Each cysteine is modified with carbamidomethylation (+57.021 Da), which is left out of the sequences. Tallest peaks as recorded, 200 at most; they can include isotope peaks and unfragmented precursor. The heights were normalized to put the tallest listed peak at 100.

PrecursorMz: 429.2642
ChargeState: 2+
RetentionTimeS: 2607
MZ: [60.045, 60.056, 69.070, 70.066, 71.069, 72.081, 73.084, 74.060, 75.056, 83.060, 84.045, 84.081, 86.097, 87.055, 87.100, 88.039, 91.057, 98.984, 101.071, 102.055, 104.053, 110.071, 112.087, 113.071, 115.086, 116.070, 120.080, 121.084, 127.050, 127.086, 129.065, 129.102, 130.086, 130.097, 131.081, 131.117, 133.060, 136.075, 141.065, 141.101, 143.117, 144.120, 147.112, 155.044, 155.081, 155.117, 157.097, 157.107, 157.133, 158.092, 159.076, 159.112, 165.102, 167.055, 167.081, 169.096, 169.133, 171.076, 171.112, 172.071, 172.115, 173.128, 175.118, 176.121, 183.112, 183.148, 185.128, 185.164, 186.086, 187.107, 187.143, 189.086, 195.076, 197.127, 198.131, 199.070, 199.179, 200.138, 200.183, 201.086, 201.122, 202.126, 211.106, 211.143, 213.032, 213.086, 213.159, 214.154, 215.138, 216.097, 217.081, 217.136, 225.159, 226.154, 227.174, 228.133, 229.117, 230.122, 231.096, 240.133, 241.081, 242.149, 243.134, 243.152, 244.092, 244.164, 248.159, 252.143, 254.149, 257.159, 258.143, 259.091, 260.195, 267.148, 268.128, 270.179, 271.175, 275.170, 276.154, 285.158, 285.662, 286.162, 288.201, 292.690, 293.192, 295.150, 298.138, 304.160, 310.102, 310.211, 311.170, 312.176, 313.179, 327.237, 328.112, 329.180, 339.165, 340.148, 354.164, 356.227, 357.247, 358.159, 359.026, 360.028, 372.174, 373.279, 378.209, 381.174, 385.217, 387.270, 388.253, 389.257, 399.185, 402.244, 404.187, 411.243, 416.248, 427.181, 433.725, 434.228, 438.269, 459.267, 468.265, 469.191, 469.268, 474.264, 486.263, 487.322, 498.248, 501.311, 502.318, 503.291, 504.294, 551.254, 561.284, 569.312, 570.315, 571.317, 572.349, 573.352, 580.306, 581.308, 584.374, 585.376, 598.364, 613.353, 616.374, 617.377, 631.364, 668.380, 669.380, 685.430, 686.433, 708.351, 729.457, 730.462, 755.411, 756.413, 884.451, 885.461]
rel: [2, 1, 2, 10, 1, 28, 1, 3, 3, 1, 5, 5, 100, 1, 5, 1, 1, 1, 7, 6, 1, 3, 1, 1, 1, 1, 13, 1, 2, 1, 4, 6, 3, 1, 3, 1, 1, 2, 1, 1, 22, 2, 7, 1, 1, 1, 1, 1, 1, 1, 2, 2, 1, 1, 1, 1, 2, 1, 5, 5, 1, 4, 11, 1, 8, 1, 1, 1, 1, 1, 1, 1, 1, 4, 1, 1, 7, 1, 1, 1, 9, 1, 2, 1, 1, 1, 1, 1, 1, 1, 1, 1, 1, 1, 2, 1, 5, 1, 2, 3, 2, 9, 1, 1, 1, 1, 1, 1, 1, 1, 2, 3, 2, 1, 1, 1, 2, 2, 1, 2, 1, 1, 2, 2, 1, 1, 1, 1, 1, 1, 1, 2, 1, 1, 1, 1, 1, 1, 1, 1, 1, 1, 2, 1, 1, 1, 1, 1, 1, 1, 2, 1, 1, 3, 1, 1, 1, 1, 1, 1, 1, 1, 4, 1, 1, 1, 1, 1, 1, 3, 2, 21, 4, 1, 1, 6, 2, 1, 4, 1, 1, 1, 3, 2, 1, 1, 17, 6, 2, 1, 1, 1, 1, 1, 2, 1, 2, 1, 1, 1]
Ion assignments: 175.118 [y1], 288.201 [y2], 402.244 [y3], 503.291 [y4], 616.374 [y5], 729.457 [y6], 129.065 [b2], 242.149 [b3], 157.107 [y1-18], 158.092 [y1-17], 271.175 [y2-17], 385.217 [y3-17], 486.263 [y4-17], 598.364 [y5-18], 356.227 [y6-18^2], 438.269 [b5-18], 101.071 [a2], 214.154 [a3], 157.133 [int. AI-28], 185.128 [int. AI], 187.143 [int. IT-28], 197.127 [int. IT-18], 199.179 [int. II-28], 200.138 [int. NI-28], 215.138 [int. IT], 216.097 [int. TN], 227.174 [int. II], 228.133 [int. NI], 311.170 [int. ITN-18], 329.180 [int. ITN], 74.060 [T immonium], 86.097 [L/I immonium], 87.055 [N immonium], 112.087 [R-17 immonium], 87.100 [L/I immonium+i], 176.121 [y1+i], 198.131 [int. IT-18+i], 200.183 [int. II-28+i], 243.152 [b3+i], 504.294 [y4+i], 617.377 [y5+i], 730.462 [y6+i]
Leading candidate: GAIITNIR
Probability: 0.99
Not ruled out: n/a
Mods: none; Precursor error: +0.9 ppm; Explained intensity: 44%; Cleavages seen: 6 of 7; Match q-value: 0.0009; Protein's organism: Sparus aurata; Observed mass: 856.514 Da; Order taken from the database: G1-A2
Probable co-eluting peptide: GIVEESVTGVHR, charge 3, m/z 428.23; its peaks: 171.112 [b2], 270.179 [b3], 312.176 [y2], 411.243 [y3], 468.265 [y4], 569.312 [y5], 668.380 [y6], 755.411 [y7], 884.451 [y8]

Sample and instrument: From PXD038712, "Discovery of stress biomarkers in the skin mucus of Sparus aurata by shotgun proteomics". Sample: Sparus aurata. Digestion protease: trypsin. Instrument: Q Exactive.